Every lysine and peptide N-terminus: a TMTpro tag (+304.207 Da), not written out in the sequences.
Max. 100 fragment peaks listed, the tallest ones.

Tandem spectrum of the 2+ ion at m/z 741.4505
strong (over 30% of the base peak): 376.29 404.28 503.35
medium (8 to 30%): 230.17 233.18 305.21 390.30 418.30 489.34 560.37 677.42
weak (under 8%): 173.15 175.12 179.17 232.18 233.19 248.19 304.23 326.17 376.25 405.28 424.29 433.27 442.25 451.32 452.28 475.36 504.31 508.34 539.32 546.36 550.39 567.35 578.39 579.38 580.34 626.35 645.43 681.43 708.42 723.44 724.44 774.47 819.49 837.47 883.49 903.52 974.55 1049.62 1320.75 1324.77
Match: QLVEEAGK, fairly confident
Modified residues: only the fixed ones
Theoretical neutral mass: 1480.8746 Da
Mass error: +8.0 ppm
Matched intensity: 17%
Bonds covered: 7 of 7
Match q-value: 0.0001
Protein: Interferon regulatory factor 8 (Irf8, P23611)
Location: 374-381
Neutral mass: 1480.886 Da
Order not shown by the fragments: none
Fragment ions: 451.32 y1; 508.34 y2; 579.38 y3; 708.42 y4; 837.47 y5; 1049.62 y7; 433.27 b1; 546.36 b2; 645.43 b3; 774.47 b4; 903.52 b5; 974.55 b6; 405.28 a1; 305.21 whole tag

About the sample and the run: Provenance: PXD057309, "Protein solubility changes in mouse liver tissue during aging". Organism of origin: Mus musculus. Recorded for this sample: run type: fraction series; material: liver; fraction: 31. For digestion, trypsin was used. Acquired on Orbitrap Exploris 480 with HCD.